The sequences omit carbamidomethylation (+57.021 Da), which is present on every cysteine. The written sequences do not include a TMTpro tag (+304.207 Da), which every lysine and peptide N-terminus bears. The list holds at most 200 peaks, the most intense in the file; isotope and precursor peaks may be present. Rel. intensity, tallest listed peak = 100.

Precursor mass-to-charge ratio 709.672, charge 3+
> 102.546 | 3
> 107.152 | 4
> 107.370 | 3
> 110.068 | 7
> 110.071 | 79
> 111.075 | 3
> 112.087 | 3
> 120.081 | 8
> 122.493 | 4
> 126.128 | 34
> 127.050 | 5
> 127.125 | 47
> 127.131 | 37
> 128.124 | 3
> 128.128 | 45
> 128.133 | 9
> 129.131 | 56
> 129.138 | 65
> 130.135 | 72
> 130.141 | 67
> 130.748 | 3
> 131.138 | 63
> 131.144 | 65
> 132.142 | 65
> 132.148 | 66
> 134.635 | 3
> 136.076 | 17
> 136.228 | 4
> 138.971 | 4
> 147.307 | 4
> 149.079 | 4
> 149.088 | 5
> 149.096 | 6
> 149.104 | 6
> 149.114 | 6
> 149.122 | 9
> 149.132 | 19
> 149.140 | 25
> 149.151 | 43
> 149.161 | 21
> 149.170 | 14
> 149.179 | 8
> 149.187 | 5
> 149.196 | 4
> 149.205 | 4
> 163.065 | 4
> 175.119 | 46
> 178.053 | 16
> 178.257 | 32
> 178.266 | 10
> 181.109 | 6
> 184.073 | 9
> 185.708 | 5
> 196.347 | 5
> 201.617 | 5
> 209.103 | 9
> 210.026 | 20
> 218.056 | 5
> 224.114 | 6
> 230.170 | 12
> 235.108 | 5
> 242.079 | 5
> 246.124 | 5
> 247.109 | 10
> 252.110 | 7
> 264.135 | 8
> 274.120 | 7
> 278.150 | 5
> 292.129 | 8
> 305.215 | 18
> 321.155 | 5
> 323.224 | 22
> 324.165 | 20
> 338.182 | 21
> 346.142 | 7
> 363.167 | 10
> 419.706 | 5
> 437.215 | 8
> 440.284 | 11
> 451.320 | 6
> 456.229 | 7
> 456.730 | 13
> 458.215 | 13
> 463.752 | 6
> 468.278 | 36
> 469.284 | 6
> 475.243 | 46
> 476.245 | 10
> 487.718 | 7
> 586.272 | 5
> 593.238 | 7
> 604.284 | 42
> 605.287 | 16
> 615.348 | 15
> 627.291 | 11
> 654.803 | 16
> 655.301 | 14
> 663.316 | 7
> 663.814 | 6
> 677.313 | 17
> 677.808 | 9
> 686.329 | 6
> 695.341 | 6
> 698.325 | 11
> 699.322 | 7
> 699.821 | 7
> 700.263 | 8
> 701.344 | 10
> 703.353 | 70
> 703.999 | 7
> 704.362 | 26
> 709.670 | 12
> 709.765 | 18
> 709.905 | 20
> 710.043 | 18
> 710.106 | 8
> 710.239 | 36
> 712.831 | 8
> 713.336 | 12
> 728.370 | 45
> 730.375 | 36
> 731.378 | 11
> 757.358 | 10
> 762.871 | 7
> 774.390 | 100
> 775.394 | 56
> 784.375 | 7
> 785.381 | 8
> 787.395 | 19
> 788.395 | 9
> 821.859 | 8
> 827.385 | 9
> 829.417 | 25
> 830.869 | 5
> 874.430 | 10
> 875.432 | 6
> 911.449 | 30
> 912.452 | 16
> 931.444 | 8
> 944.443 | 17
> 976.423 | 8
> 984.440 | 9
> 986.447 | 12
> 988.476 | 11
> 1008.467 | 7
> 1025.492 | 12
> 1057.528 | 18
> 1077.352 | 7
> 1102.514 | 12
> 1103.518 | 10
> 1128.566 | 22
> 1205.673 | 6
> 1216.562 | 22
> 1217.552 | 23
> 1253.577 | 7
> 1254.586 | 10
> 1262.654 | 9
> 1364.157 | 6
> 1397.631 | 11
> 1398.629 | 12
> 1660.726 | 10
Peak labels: 175.119 y1 +R; 338.182 y2 +Y; 475.243 y3 +H; 604.284 y4 +E; 703.353 y5 +V; 774.390 y6 +A; 911.449 y7 +H; 456.229 y7^2; 1025.492 y8 +N; 1253.577 y11 +GGN; 627.291 y11^2; 1397.631 y13 +GS; 468.278 b1 +Y; 615.348 b2 +F; 730.375 b3 +D; 787.395 b4 +G; 874.430 b5 +S; 931.444 b6 +G; 988.476 b7 +G; 1102.514 b8 +N; 1216.562 b9 +N; 677.313 b10^2 +H; 712.831 b11^2 +A; 321.155 y2-17; 458.215 y3-17; 586.272 y4-18; 686.329 y5-17; 757.358 y6-17; 1008.467 y8-17; 821.859 y15-17^2; 440.284 a1; 703.999 prec-17^3; 709.670 prec^3; 181.109 internal HA-28; 209.103 internal HA; 224.114 internal NH-28; 252.110 internal NH; 437.215 internal HAVE; 110.071 immonium H; 112.087 immonium R-17; 120.081 immonium F; 136.076 immonium Y; 305.215 intact tag; 126.128 tag reporter; 127.125 tag reporter; 127.131 tag reporter; 128.124 tag reporter; 128.128 tag reporter; 128.133 tag reporter; 129.131 tag reporter; 129.138 tag reporter; 130.135 tag reporter; 130.141 tag reporter; 131.138 tag reporter; 131.144 tag reporter; 132.142 tag reporter; 132.148 tag reporter; 111.075 immonium H+i; 469.284 b1+i; 476.245 y3+i; 605.287 y4+i; 677.808 b10^2+i; 704.362 y5+i; 713.336 b11^2+i; 731.378 b3+i; 775.394 y6+i; 788.395 b4+i; 875.432 b5+i; 912.452 y7+i; 1103.518 b8+i; 1254.586 y11+i; 1398.629 y13+i
Best candidate: YFDGSGGNNHAVEHYR (0.99)
Modifications: only the fixed ones
Formula: C87[13C]7H132N26[15N]2O29
Matched intensity: 65%
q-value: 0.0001
Observed mass: 2125.994 Da
Order not fixed by the main ion series: none

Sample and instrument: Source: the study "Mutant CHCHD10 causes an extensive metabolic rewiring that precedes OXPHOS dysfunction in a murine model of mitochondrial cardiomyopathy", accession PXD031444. The sample under study is from Mus musculus. Conditions of this sample: material: heart. The enzyme used for digestion was trypsin. The fragmentation method was HCD, and the measurements were made on Orbitrap Fusion Lumos.